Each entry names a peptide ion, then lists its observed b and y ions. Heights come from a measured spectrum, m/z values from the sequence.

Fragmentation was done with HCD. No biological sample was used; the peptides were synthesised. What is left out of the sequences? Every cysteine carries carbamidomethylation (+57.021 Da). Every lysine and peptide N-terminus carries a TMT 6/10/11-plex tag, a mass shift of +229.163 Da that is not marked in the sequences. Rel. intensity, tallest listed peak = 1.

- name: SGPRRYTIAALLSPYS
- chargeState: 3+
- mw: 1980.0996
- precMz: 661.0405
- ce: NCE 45
106.050 (Intensität 0.04) (y1)
269.113 (Intensität 0.25) (y2)
317.202 (Intensität 0.05) (b1)
366.166 (Intensität 0.15) (y3)
374.224 (Intensität 0.04) (b2)
392.243 (Intensität 0.03) (b5++)
453.198 (Intensität 0.02) (y4)
524.298 (Intensität 0.07) (b7++)
580.841 (Intensität 0.15) (b8++)
616.359 (Intensität 0.58) (b9++)
627.378 (Intensität 0.03) (b4)
651.878 (Intensität 1.00) (b10++)
708.420 (Intensität 0.42) (b11++)
764.962 (Intensität 0.11) (b12++)
808.478 (Intensität 0.03) (b13++)

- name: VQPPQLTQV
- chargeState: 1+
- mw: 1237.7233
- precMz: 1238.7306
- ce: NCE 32
246.145 (Intensität 0.01) (y2)
329.239 (Intensität 0.26) (b1)
347.193 (Intensität 0.02) (y3)
457.297 (Intensität 0.81) (b2)
554.350 (Intensität 0.12) (b3)
651.403 (Intensität 0.01) (b4)
685.388 (Intensität 0.10) (y6)
779.461 (Intensität 0.16) (b5)
782.441 (Intensität 1.00) (y7)
910.499 (Intensität 0.03) (y8)
993.593 (Intensität 0.07) (b7)
1121.652 (Intensität 0.05) (b8)

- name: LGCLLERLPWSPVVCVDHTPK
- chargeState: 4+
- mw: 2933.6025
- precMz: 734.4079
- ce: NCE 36
343.254 (Intensität 0.03) (b1)
356.221 (Intensität 0.01) (y4++)
376.276 (Intensität 0.04) (y1)
473.328 (Intensität 0.32) (y2)
536.313 (Intensität 0.03) (b7++)
543.284 (Intensität 0.01) (y7++)
560.306 (Intensität 0.01) (b3)
574.376 (Intensität 0.06) (y3)
592.855 (Intensität 0.01) (b8++)
673.390 (Intensität 0.01) (b4)
690.879 (Intensität 0.01) (y10++)
711.435 (Intensität 0.03) (y4)
734.395 (Intensität 1.00) (y11++)
777.937 (Intensität 0.10) (b11++)
786.474 (Intensität 0.01) (b5)
787.752 (Intensität 0.04) (b18+++)
821.434 (Intensität 0.04) (b19+++)
826.462 (Intensität 0.04) (y5)
875.997 (Intensität 0.12) (b13++)
915.517 (Intensität 0.01) (b6)
925.530 (Intensität 0.09) (y6)
1005.547 (Intensität 0.04) (b15++)
1055.081 (Intensität 0.01) (b16++)
1085.561 (Intensität 0.01) (y7)
1112.595 (Intensität 0.17) (b17++)

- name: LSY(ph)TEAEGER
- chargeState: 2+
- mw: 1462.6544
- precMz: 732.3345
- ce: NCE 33
175.119 (Intensität 0.76) (y1)
304.162 (Intensität 0.09) (y2)
343.254 (Intensität 0.58) (b1)
361.183 (Intensität 1.00) (y3)
430.286 (Intensität 0.14) (b2)
490.226 (Intensität 0.19) (y4)
561.263 (Intensität 0.54) (y5)
673.316 (Intensität 0.10) (b3)
690.305 (Intensität 0.10) (y6)
774.364 (Intensität 0.10) (b4)
791.353 (Intensität 0.10) (y7)
903.406 (Intensität 0.57) (b5)
974.443 (Intensität 0.37) (b6)
1034.383 (Intensität 0.06) (y8)
1103.486 (Intensität 0.57) (b7)
1121.415 (Intensität 0.46) (y9)
1160.507 (Intensität 0.13) (b8)
1289.550 (Intensität 0.30) (b9)

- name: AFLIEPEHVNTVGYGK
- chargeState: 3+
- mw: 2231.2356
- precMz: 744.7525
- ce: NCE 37
301.207 (Intensität 0.17) (b1)
376.276 (Intensität 0.16) (y1)
433.297 (Intensität 0.41) (y2)
448.276 (Intensität 0.26) (b2)
561.360 (Intensität 0.57) (b3)
583.824 (Intensität 0.58) (b8++)
596.361 (Intensität 0.23) (y3)
602.338 (Intensität 0.04) (y9++)
633.358 (Intensität 0.13) (b9++)
653.382 (Intensität 0.97) (y4)
674.444 (Intensität 0.51) (b4)
690.380 (Intensität 0.15) (b10++)
715.385 (Intensität 0.03) (y11++)
740.904 (Intensität 0.03) (b11++)
752.450 (Intensität 0.34) (y5)
803.486 (Intensität 1.00) (b5)
818.948 (Intensität 0.01) (b13++)
853.498 (Intensität 0.22) (y6)
900.539 (Intensität 0.05) (b6)
966.525 (Intensität 0.01) (y15++)
967.541 (Intensität 0.41) (y7)
1029.582 (Intensität 0.66) (b7)
1066.609 (Intensität 0.12) (y8)
1166.641 (Intensität 0.03) (b8)
1203.668 (Intensität 0.01) (y9)
1332.711 (Intensität 0.01) (y10)
1429.764 (Intensität 0.01) (y11)

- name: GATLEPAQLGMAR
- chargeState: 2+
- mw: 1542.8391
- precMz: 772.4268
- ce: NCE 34
175.119 (Intensität 0.30) (y1)
246.156 (Intensität 0.04) (y2)
287.192 (Intensität 0.17) (b1)
358.229 (Intensität 0.26) (b2)
377.197 (Intensität 0.02) (y3)
434.218 (Intensität 0.08) (y4)
459.276 (Intensität 0.30) (b3)
547.302 (Intensität 0.07) (y5)
572.361 (Intensität 0.30) (b4)
675.361 (Intensität 0.03) (y6)
701.403 (Intensität 1.00) (b5)
746.398 (Intensität 0.03) (y7)
798.456 (Intensität 0.03) (b6)
843.451 (Intensität 0.80) (y8)
869.493 (Intensität 0.13) (b7)
972.493 (Intensität 0.15) (y9)
997.552 (Intensität 0.15) (b8)
1085.577 (Intensität 0.11) (y10)
1110.636 (Intensität 0.06) (b9)
1167.657 (Intensität 0.06) (b10)
1186.625 (Intensität 0.15) (y11)
1257.662 (Intensität 0.06) (y12)
1298.698 (Intensität 0.04) (b11)
1369.735 (Intensität 0.07) (b12)

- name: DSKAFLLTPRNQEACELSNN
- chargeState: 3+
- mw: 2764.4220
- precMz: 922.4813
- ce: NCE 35
133.061 (Intensität 0.53) (y1)
247.104 (Intensität 0.43) (y2)
334.136 (Intensität 0.21) (y3)
345.197 (Intensität 0.56) (b1)
395.247 (Intensität 0.17) (b3++)
430.766 (Intensität 0.34) (b4++)
432.229 (Intensität 0.09) (b2)
447.220 (Intensität 0.04) (y4)
504.300 (Intensität 1.00) (b5++)
560.842 (Intensität 1.00) (b6++)
617.384 (Intensität 0.76) (b7++)
667.908 (Intensität 0.63) (b8++)
789.487 (Intensität 0.10) (b3)
794.485 (Intensität 0.10) (b10++)
851.506 (Intensität 0.10) (b11++)
860.524 (Intensität 0.13) (b4)
915.536 (Intensität 0.09) (b12++)
980.057 (Intensität 0.36) (b13++)
1007.593 (Intensität 0.19) (b5)
1015.575 (Intensität 0.23) (b14++)
1095.591 (Intensität 0.21) (b15++)
1120.677 (Intensität 0.13) (b6)
1160.112 (Intensität 0.83) (b16++)
1216.654 (Intensität 0.19) (b17++)
1233.761 (Intensität 0.11) (b7)
1260.170 (Intensität 0.09) (b18++)
1334.808 (Intensität 0.10) (b8)
1431.628 (Intensität 0.06) (y12)

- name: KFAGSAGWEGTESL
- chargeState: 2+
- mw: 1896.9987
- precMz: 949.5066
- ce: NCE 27
132.102 (Intensität 0.03) (y1)
219.134 (Intensität 0.08) (y2)
348.177 (Intensität 0.03) (y3)
449.224 (Intensität 0.02) (y4)
506.246 (Intensität 0.05) (y5)
539.326 (Intensität 0.12) (b7++)
587.428 (Intensität 0.13) (b1)
632.366 (Intensität 0.22) (b8++)
635.288 (Intensität 0.07) (y6)
696.887 (Intensität 0.73) (b9++)
725.398 (Intensität 0.29) (b10++)
734.497 (Intensität 0.06) (b2)
775.922 (Intensität 0.48) (b11++)
805.534 (Intensität 0.10) (b3)
821.368 (Intensität 0.03) (y7)
840.443 (Intensität 1.00) (b12++)
878.389 (Intensität 0.02) (y8)
883.959 (Intensität 0.50) (b13++)
1020.624 (Intensität 0.12) (b6)
1077.646 (Intensität 0.10) (b7)
1093.480 (Intensität 0.02) (y11)
1263.725 (Intensität 0.13) (b8)
1392.768 (Intensität 0.10) (b9)
1449.789 (Intensität 0.03) (b10)
1550.837 (Intensität 0.02) (b11)

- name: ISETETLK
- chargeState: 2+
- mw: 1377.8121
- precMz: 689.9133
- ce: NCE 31
343.254 (Intensität 0.74) (b1)
376.276 (Intensität 0.43) (y1)
430.286 (Intensität 0.12) (b2)
489.360 (Intensität 0.21) (y2)
559.329 (Intensität 0.35) (b3)
590.407 (Intensität 0.34) (y3)
660.377 (Intensität 0.14) (b4)
719.450 (Intensität 0.17) (y4)
789.419 (Intensität 0.31) (b5)
820.498 (Intensität 0.33) (y5)
890.467 (Intensität 0.18) (b6)
949.540 (Intensität 0.12) (y6)
1003.551 (Intensität 0.21) (b7)
1036.572 (Intensität 1.00) (y7)

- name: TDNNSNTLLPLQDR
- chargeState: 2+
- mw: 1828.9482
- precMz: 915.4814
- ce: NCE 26
175.119 (Intensität 0.77) (y1)
290.146 (Intensität 0.08) (y2)
331.218 (Intensität 0.17) (b1)
418.204 (Intensität 0.08) (y3)
446.245 (Intensität 0.69) (b2)
531.289 (Intensität 0.02) (y4)
560.288 (Intensität 0.11) (b3)
628.341 (Intensität 0.99) (y5)
674.331 (Intensität 0.12) (b4)
741.425 (Intensität 0.24) (y6)
761.363 (Intensität 0.10) (b5)
854.509 (Intensität 0.10) (y7)
875.406 (Intensität 0.11) (b6)
955.557 (Intensität 0.10) (y8)
976.453 (Intensität 0.16) (b7)
1069.600 (Intensität 0.09) (y9)
1089.537 (Intensität 0.41) (b8)
1156.632 (Intensität 0.15) (y10)
1202.621 (Intensität 1.00) (b9)
1270.675 (Intensität 0.08) (y11)
1384.718 (Intensität 0.46) (y12)
1499.745 (Intensität 0.13) (y13)
1540.817 (Intensität 0.03) (b12)
1655.844 (Intensität 0.29) (b13)

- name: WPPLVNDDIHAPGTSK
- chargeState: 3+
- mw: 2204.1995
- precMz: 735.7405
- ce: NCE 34
359.718 (Intensität 0.04) (y5++)
376.276 (Intensität 0.06) (y1)
395.237 (Intensität 0.03) (y6++)
416.250 (Intensität 0.26) (b1)
463.308 (Intensität 0.05) (y2)
463.766 (Intensität 0.07) (y7++)
513.302 (Intensität 0.02) (b2)
520.309 (Intensität 0.03) (y8++)
564.355 (Intensität 0.03) (y3)
621.377 (Intensität 0.07) (y4)
708.877 (Intensität 0.26) (b10++)
718.430 (Intensität 1.00) (y5)
723.439 (Intensität 0.10) (b4)
744.396 (Intensität 0.12) (b11++)
789.467 (Intensität 0.19) (y6)
822.508 (Intensität 0.06) (b5)
846.960 (Intensität 0.01) (y14++)
895.486 (Intensität 0.10) (y15++)
926.526 (Intensität 0.03) (y7)
936.550 (Intensität 0.01) (b6)
1051.577 (Intensität 0.01) (b7)
1166.604 (Intensität 0.12) (b8)
1279.688 (Intensität 0.11) (b9)

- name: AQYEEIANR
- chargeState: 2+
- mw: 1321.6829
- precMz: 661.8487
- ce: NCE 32
175.119 (Intensität 0.52) (y1)
289.162 (Intensität 0.06) (y2)
301.207 (Intensität 0.38) (b1)
360.199 (Intensität 0.10) (y3)
429.266 (Intensität 0.32) (b2)
473.283 (Intensität 0.46) (y4)
592.329 (Intensität 0.19) (b3)
602.326 (Intensität 0.27) (y5)
721.372 (Intensität 0.41) (b4)
731.368 (Intensität 0.12) (y6)
850.414 (Intensität 1.00) (b5)
894.432 (Intensität 0.23) (y7)
963.498 (Intensität 0.40) (b6)
1022.490 (Intensität 0.28) (y8)
1034.536 (Intensität 0.30) (b7)
1148.578 (Intensität 0.26) (b8)

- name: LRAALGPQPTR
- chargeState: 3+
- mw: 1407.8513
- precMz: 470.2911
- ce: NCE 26
175.119 (Intensität 0.53) (y1)
187.113 (Intensität 0.02) (y3++)
250.181 (Intensität 0.15) (b2++)
285.700 (Intensität 0.04) (b3++)
299.669 (Intensität 0.32) (y5++)
321.218 (Intensität 0.09) (b4++)
328.180 (Intensität 0.16) (y6++)
343.254 (Intensität 0.02) (b1)
373.219 (Intensität 0.32) (y3)
377.760 (Intensität 0.11) (b5++)
384.722 (Intensität 0.03) (y7++)
406.271 (Intensität 0.22) (b6++)
454.798 (Intensität 0.08) (b7++)
501.278 (Intensität 0.09) (y4)
518.827 (Intensität 1.00) (b8++)
567.353 (Intensität 0.06) (b9++)
598.331 (Intensität 0.27) (y5)
617.877 (Intensität 0.77) (b10++)
655.352 (Intensität 0.36) (y6)
754.514 (Intensität 0.04) (b5)
768.436 (Intensität 0.10) (y7)
811.535 (Intensität 0.06) (b6)
839.473 (Intensität 0.05) (y8)
910.510 (Intensität 0.06) (y9)
1036.646 (Intensität 0.03) (b8)